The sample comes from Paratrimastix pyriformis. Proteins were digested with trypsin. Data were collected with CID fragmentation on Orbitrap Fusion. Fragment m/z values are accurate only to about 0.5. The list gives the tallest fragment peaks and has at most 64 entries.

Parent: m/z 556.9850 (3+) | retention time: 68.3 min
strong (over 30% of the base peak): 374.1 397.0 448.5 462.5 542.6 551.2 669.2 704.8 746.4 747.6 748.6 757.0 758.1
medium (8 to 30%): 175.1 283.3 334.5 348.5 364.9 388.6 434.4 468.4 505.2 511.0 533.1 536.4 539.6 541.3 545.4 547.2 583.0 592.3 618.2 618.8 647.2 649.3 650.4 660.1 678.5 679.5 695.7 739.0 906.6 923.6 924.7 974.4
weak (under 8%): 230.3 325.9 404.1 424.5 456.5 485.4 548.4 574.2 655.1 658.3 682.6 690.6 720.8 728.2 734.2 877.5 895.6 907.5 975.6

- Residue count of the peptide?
  The peptide is 14 residues long.

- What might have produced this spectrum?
  (tmt)-VRPLPMPGSATASR, 99%

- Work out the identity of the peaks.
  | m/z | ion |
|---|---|
| 746.4 | y8 |
| 462.5 | b6++ |
| 551.2 | prec-H2O+++ |
| 374.1 | y8++ |
| 747.6 | y8 13C |
| 669.2 | b11++ |
| 704.8 | b12++ |
| 397.0 | b5++ |
| 649.3 | y7 |
| 678.5 | b4-NH3 |
| 660.1 | b11-H2O++ |
| 923.6 | b6 |
| 618.8 | b10++ |
| 539.6 | b8++ |
| 583.0 | b9++ |
| 592.3 | y6 |
| 924.7 | b6 13C |
| 650.4 | y7 13C |
| 364.9 | y8-H2O++ |
| 511.0 | b7++ |
| 739.0 | b13-H2O++ |
| 348.5 | b4++ |
| 974.4 | y10 |
| 505.2 | y5 |
| 175.1 | y1 |
| 906.6 | b6-NH3 |
| 679.5 | b4-NH3 13C |
| 975.6 | y10 13C |
| 485.4 | b2 |
| 907.5 | b6-NH3 13C |
| 895.6 | a6 |
| 877.5 | y9 |

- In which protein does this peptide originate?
  RNA helicase (PAPYR_278, A0ABQ8UVB4), residues 1753 to 1766.

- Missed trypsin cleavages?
  The peptide contains none.

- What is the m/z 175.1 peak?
  The peak at m/z 175.1 is the ion y1, which here means the last residue (R), charge 1+.